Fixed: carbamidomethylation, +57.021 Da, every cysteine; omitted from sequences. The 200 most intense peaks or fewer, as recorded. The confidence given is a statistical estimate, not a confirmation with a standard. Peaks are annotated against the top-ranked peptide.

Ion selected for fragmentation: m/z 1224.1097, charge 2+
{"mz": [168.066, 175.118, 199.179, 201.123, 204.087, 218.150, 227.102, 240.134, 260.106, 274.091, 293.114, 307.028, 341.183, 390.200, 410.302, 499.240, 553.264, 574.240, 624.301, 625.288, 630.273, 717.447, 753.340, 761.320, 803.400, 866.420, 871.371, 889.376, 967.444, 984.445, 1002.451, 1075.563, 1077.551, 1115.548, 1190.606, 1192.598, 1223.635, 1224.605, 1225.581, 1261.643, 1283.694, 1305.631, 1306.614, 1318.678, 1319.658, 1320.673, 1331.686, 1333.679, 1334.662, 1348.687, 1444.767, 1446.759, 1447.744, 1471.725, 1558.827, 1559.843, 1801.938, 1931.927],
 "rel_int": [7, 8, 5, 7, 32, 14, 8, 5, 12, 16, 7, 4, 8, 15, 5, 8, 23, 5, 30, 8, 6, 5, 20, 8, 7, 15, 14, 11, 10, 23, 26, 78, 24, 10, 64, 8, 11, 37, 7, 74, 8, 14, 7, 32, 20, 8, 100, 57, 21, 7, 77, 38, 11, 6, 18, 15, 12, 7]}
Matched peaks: 218.150 (y2); 390.200 (y4); 553.264 (y5); 624.301 (y6); 753.340 (y7); 866.420 (y8); 1190.606 (y11); 1261.643 (y12); 1801.938 (y17); 260.106 (b2); 761.320 (b7); 889.376 (b8); 1002.451 (b9); 1115.548 (b10); 201.123 (y2-NH3); 499.240 (b5-H2O); 871.371 (b8-H2O); 984.445 (b9-H2O)
Hits:
1. MQGSLEDQIIAANPLLEAYGN[Deamidated]AK (confidence 0.98)
Formula: C106H171N27O37S; Calculated monoisotopic mass: 2446.2050 Da; Precursor error: -0.1 ppm; Share of listed intensity explained: 34%; Backbone bonds with an ion: 14 of 22; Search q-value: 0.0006; Precursor neutral mass: 2446.205 Da; Residues the ladder does not order: M1-Q2, G3-E6, N13-L15, G20-N21, A22-K23

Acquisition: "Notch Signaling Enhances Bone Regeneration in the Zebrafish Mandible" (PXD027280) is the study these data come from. The origin of the sample is Danio rerio. The sample: material: regenerating mandible tissue. The digesting enzyme was trypsin. The instrument was Q Exactive HF. Fragments with a clear isotope pattern were recalculated as singly charged ions.